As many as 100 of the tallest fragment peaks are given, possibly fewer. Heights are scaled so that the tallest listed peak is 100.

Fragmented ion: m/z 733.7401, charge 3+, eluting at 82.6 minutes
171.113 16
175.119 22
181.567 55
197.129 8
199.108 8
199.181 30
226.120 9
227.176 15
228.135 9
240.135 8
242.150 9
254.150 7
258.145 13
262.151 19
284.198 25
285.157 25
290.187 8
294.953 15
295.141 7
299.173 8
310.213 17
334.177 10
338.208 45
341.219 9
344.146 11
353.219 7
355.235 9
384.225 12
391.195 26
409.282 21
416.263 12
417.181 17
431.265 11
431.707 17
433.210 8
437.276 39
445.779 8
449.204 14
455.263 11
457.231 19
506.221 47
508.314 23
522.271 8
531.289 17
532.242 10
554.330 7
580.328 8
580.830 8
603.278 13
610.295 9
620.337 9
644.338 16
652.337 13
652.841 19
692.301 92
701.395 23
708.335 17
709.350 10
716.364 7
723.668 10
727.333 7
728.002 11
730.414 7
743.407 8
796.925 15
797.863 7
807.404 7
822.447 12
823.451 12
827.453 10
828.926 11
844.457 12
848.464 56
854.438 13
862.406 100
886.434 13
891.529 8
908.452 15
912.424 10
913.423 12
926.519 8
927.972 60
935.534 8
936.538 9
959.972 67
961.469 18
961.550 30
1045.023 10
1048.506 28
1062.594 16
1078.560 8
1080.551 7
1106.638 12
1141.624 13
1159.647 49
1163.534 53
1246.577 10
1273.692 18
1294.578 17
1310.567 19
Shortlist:
* ILDDISK[Acetyl]VNPTLFK[Acetyl]DQIR - 90%
Calculated mass: 2198.1947 Da | Share of listed intensity explained: 19% | Bonds covered: 12 of 17 | Neutral mass: 2198.198 Da | Stretches of unproven order: I5-K7, Q16-I17
Ion assignments: 175.119 y1 +R; 416.263 y3 +QI; 531.289 y4 +D; 701.395 y5 +K[Acetyl]; 848.464 y6 +F; 961.550 y7 +L; 1062.594 y8 +T; 1159.647 y9 +P; 580.328 y9²⁺; 1273.692 y10 +N; 227.176 b2 +IL; 457.231 b4 +DD; 827.453 b7 +ISK[Acetyl]; 926.519 b8 +V; 199.181 a2; 580.830 y9²⁺+i

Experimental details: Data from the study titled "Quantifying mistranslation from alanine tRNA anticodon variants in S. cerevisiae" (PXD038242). The sample material stems from Saccharomyces cerevisiae. Experimental condition: material: cells; medium: medium lacking leucine and uracil. Digestion enzyme: trypsin. Spectra were acquired by HCD fragmentation; the instrument was Orbitrap Eclipse.